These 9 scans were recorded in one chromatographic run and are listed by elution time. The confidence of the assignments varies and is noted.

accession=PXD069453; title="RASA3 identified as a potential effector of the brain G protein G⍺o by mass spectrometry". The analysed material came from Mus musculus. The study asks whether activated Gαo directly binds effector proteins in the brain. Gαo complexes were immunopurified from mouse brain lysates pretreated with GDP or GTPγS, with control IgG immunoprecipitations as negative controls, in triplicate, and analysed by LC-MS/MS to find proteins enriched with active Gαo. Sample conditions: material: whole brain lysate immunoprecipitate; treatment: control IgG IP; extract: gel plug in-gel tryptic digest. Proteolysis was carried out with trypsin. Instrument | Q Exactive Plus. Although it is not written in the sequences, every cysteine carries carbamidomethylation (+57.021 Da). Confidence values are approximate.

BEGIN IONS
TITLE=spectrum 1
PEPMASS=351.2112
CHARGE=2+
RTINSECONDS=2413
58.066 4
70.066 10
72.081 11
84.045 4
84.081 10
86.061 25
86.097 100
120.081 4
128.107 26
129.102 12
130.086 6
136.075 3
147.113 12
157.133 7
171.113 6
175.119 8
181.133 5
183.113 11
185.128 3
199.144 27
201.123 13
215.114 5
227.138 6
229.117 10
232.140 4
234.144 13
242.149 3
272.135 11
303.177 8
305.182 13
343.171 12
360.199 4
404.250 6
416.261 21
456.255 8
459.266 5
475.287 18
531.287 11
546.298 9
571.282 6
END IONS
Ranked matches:
- [Acetyl]-ALAVASK: 0.85
- other: 0.15
Chemical formula: C31H56N8O10 | Intensity explained: 58%
Fragment annotation:
72.081  imm V
84.081  imm K-NH3
86.061  a1
86.097  imm L/I
129.102  y1-H2O
130.086  y1-NH3
147.113  y1
157.133  internal LA-CO
171.113  internal AV
185.128  internal LA
199.144  a2
227.138  b2
234.144  y2
242.149  internal AVA
305.182  y3
404.250  y4
475.287  y5

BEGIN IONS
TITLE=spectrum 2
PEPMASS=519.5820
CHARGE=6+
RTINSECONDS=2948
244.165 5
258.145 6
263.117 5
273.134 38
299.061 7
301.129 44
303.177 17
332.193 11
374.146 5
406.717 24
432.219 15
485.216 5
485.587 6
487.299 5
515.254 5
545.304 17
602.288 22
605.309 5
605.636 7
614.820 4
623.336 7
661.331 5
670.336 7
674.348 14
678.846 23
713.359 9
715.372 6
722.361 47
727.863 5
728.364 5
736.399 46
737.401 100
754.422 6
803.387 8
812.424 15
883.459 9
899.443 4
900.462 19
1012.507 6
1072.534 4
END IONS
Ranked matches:
- VASASGGSCDAPAPAPFN[Deamidated]HRPGSHLDSHRR: 0.30
- other: 0.70
Fragment annotation:
258.145  b3
485.587  y12+++
605.309  y15+++
661.331  y17+++
670.336  y5

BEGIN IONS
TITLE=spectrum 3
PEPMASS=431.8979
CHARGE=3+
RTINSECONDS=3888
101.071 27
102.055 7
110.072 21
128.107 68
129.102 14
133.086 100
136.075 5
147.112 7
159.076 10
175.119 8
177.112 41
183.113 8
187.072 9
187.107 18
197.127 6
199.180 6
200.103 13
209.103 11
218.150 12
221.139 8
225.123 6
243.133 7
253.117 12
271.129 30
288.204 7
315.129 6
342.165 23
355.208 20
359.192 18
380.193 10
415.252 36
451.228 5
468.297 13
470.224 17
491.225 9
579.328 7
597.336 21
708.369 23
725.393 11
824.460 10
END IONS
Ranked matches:
- [Acetyl]-LDAQVQELHAK: 0.90
Chemical formula: C56H92N16O19 | Intensity explained: 60% | Source protein: Myosin-10 (Myh10, Q61879)
Fragment annotation:
101.071  imm Q
102.055  imm E
110.072  imm H
128.107  a1
129.102  y1-H2O
147.112  y1
159.076  internal DA-CO
187.072  internal DA
200.103  internal AQ
209.103  internal HA
218.150  y2
243.133  a2
253.117  b2-H2O
271.129  b2
315.129  internal DAQ
342.165  b3
355.208  y3
380.193  internal ELH
451.228  internal ELHA
468.297  y4
470.224  b4
579.328  y5-H2O
597.336  y5
708.369  y6-NH3
725.393  y6
824.460  y7

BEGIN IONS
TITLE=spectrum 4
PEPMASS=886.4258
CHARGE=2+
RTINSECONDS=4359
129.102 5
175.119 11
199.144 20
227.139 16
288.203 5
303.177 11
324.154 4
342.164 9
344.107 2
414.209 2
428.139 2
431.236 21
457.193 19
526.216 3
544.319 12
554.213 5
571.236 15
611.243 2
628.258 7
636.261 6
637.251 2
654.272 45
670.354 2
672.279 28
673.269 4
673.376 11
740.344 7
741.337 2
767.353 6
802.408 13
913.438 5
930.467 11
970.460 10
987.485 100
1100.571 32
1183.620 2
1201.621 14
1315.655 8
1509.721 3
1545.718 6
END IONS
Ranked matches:
- [Delta:H(2)C(2)]-LSDDNTIGQEEIQQR: 0.80
- other: 0.20
Fragment annotation:
175.119  y1
199.144  a2
227.139  b2
303.177  y2
324.154  b3-H2O
342.164  b3
414.209  y3-NH3
431.236  y3
457.193  b4
544.319  y4
554.213  b5-NH3
571.236  b5
654.272  b6-H2O
672.279  b6
673.376  y5
767.353  b7-H2O
802.408  y6
913.438  y7-NH3
930.467  y7
970.460  b9
987.485  y8
1100.571  y9
1183.620  y10-H2O
1201.621  y10
1315.655  y11
1545.718  y13

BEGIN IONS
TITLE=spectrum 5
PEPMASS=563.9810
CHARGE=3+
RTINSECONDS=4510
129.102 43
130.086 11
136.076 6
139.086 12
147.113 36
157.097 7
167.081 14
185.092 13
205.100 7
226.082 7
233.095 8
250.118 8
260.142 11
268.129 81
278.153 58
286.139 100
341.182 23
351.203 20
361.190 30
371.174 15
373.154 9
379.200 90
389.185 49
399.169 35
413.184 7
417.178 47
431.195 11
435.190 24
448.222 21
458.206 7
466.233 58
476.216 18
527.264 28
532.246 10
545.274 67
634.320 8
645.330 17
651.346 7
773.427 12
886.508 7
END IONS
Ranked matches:
- M[Oxidation]QLSLKSLPSQKWK: 0.75
- other: 0.25
Fragment annotation:
129.102  y1-H2O
130.086  y1-NH3
147.113  y1
361.190  a3
371.174  b3-H2O
389.185  b3
448.222  a4
458.206  b4-H2O
476.216  b4
773.427  y6
886.508  y7

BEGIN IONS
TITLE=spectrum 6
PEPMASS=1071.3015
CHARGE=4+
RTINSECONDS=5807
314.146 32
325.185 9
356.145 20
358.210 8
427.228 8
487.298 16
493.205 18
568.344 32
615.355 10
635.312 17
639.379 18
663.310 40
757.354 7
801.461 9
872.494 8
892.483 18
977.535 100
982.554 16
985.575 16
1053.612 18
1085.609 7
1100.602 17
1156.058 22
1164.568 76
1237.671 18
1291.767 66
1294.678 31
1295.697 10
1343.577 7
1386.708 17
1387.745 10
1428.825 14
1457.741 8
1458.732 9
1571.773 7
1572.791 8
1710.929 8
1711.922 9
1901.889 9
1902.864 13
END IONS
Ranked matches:
- LANQLLTDLVDDN[Deamidated]YFYLFDLKAFFTSKALNM[Oxidation]AIPGGPK selected as M+1: 0.30
- LANQLLTDLVDDNYFYLFDLKAFFTSKALN[Deamidated]M[Oxidation]AIPGGPK selected as M+1: 0.20
- LANQLLTDLVDDNYFYLFDLKAFFTSKALNM[Oxidation]AIPGGPK selected as M+2: 0.10
- other: 0.40
Fragment annotation (top candidate):
358.210  y4
427.228  b4
568.344  y6
639.379  y7
982.554  b9

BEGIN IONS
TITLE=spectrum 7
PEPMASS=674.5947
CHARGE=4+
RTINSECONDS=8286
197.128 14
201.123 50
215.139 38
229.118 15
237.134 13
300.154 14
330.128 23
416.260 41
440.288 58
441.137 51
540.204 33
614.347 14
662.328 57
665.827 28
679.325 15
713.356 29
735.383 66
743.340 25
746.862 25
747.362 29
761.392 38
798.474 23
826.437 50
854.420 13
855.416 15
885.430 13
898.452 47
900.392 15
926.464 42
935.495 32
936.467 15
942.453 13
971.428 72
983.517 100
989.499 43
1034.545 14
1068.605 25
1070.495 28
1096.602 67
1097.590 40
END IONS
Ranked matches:
- LDLLRAEDGILENGTDAHVMDLQR selected as M+1: 0.90
Chemical formula: C113H188N34O40S | Intensity explained: 40%
Fragment annotation:
201.123  a2
229.118  b2
300.154  y7+++
416.260  y3
662.328  y5
743.340  y13++
747.362  y20+++
761.392  y6
854.420  b16-H2O++
898.452  y7
942.453  y17++
983.517  b9
1068.605  a10
1096.602  b10

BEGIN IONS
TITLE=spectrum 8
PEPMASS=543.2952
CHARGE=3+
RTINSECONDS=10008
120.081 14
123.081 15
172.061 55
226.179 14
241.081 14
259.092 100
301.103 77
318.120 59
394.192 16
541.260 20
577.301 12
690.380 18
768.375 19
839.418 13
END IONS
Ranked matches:
- [Delta:H(2)C(2)]-HMVFLGGAVLADIMK: 0.40
- other: 0.60
Fragment annotation:
120.081  imm F
394.192  b3
541.260  b4
577.301  y5
690.380  y6
768.375  b7
839.418  b8

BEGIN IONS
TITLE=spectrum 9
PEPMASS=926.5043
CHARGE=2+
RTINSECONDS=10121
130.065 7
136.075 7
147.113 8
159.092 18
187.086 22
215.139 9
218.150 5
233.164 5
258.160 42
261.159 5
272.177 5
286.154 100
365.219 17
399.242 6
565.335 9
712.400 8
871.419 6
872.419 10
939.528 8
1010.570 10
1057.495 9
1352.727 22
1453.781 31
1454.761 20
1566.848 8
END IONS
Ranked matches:
- VWITN[Deamidated]GGLANIFTVFAK: 0.95
Chemical formula: C89H134N20O23 | Intensity explained: 78% | Source protein: Complex I assembly factor ACAD9, mitochondrial (Acad9, Q8JZN5)
Fragment annotation:
147.113  y1
159.092  imm W
215.139  internal IT
218.150  y2
233.164  internal IF-CO
258.160  a2
261.159  internal IF
286.154  b2
365.219  y3
399.242  b3
565.335  y5
712.400  y6
939.528  y8
1010.570  y9
1352.727  y13
1453.781  y14
1566.848  y15